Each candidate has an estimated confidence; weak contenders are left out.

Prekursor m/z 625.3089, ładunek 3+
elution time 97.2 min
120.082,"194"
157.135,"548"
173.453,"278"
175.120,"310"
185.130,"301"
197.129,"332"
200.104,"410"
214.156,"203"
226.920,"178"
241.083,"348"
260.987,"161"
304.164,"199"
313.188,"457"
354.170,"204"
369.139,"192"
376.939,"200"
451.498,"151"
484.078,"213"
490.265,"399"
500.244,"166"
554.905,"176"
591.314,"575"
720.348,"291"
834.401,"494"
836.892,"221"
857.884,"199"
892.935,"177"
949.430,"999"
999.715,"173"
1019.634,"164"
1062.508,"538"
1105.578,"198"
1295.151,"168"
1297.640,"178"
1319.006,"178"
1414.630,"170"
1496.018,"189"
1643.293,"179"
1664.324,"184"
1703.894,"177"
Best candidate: IAQLEEQLDNETK(+58.01)ER, probability 75%
Labelled peaks: 175.120 (y1), 304.164 (y2), 490.265 (y3), 591.314 (y4), 834.401 (y6), 949.430 (y7), 1062.508 (y8), 185.130 (b2), 313.188 (b3), 836.892 (y13-NH3(2+)), 157.135 (a2), 200.104 (int(AQ))

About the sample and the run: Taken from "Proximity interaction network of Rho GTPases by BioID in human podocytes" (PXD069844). The sample derives from Homo sapiens. Experimental condition: material: immortalized podocytes, streptavidin pulldown; treatment: BioID bait Cdc42; genotype: nucleotide-free mutant. The sample was digested using trypsin. Mass spectrometer used: Orbitrap Fusion.